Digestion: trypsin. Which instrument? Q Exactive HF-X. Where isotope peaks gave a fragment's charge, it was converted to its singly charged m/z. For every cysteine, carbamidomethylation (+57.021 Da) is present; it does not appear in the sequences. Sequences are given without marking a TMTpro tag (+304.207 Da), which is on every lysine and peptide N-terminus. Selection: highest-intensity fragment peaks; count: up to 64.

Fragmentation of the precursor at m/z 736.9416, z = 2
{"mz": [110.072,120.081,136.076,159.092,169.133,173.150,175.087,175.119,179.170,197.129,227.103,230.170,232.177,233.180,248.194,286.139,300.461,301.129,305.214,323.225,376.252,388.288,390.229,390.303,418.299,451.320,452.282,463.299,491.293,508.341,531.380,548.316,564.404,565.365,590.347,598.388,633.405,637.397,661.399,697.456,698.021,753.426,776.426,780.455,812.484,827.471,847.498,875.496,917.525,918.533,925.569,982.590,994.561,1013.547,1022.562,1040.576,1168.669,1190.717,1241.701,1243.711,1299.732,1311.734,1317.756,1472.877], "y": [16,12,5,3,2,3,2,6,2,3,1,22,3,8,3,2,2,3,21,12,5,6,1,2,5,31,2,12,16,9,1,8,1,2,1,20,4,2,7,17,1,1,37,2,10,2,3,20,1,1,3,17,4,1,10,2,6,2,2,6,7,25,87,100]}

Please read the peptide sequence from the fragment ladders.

For the precursor at m/z 736.9416 in charge state 2+, the neutral mass is 1471.869 Da.

The y ladder begins at 19.018 (water plus a proton) and is read from the C-terminus:
y1 451.320: +432.302 = K(+304.21)
y2 598.388: +147.068 = F
y3 697.456: +99.068 = V
y4 812.484: +115.028 = D
y5 925.569: +113.085 = L/I
y6 982.590: +57.021 = G
Mass difference, last y ion to MH+: 490.29 = W with the terminal +304.21

We read the b series from the N-terminus, starting from a proton (1.007):
b1 491.293: +490.286 = W with the terminal +304.21
b2 548.316: +57.023 = G
b3 661.399: +113.083 = L/I
b4 776.426: +115.027 = D
b5 875.496: +99.070 = V
b6 1022.562: +147.066 = F
From: last b ion; to: whole peptide (MH+ - H2O); difference: 432.30 = K(+304.21)

Matched to WGLDVFK, 1471.868 Da calc. The masses do not tell L from I, so that choice is not read from the ladders.

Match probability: 99%
Fragment assignments: immonium F = 120.08, immonium W = 159.09, int GLD = 286.14, cleaved tag = 305.21, y1 = 451.32, b1 = 491.29, b2 = 548.32, y2 = 598.39, a3 = 633.41, b3 = 661.40, y3 = 697.46, b4 = 776.43, y4 = 812.48, a5 = 847.50, b5 = 875.50, y5 = 925.57, y6 = 982.59, a6 = 994.56, b6 = 1022.56, precursor = 1472.88